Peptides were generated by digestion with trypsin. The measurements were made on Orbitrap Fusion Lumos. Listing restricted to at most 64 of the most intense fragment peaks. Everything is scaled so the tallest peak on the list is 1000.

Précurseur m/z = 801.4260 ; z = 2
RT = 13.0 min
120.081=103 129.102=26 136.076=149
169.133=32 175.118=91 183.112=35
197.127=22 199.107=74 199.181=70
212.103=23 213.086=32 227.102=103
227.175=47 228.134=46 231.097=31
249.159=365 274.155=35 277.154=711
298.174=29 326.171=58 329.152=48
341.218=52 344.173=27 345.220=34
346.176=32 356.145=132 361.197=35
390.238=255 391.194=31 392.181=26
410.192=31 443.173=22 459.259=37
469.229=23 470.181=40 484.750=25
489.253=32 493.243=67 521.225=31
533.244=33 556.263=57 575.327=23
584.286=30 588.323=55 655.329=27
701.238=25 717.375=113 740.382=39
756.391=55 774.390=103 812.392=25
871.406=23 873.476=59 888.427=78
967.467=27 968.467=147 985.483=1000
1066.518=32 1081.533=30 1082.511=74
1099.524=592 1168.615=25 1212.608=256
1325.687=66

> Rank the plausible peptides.
LYLINPNGEVQWR
Certainty: 0.99

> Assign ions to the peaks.
136.076 imm Y
175.118 y1
199.181 internal LI-CO
212.103 internal NP
227.175 internal LI
228.134 internal IN
249.159 a2
277.154 b2
341.218 internal LIN
344.173 y2-NH3
361.197 y2
390.238 b3
489.253 y3
493.243 y8^2
588.323 y4
774.390 y6
871.406 y7-NH3
888.427 y7
967.467 y8-H2O
985.483 y8
1099.524 y9
1212.608 y10
1325.687 y11